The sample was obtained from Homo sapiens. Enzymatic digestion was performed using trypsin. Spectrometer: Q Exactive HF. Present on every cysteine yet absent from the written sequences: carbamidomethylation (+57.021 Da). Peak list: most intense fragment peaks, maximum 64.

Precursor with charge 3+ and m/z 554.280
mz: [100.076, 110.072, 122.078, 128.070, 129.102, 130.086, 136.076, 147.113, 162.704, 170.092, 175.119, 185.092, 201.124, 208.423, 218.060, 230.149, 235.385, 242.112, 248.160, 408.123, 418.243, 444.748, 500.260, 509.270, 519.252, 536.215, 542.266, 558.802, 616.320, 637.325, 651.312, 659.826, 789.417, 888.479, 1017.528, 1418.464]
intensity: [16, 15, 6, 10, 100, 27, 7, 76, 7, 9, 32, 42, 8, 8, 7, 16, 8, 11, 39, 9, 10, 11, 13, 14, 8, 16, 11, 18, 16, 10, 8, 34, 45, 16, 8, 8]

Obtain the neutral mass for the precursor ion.
Take the m/z, subtract 1.00728, multiply what remains by 3, and you get 1659.818 Da.

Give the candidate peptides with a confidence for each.
[Formyl]-VGGTSDVEVNEKKDR
Match confidence: 85%
Runners-up: none in contention

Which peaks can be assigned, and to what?
- a1, 100.076
- b1, 128.070
- y1, 175.119
- b2, 185.092
- b3, 242.112
- y3, 418.243
- y7²⁺, 444.748
- y8-H2O²⁺, 500.260
- y8²⁺, 509.270
- y9²⁺, 558.802
- y10²⁺, 616.320
- y11-NH3²⁺, 651.312
- y11²⁺, 659.826
- y6, 789.417
- y7, 888.479
- y8, 1017.528

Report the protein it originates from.
60 kDa heat shock protein, mitochondrial (HSPD1, P10809), residues 406 to 420.

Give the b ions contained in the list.
b1, b2 and b3.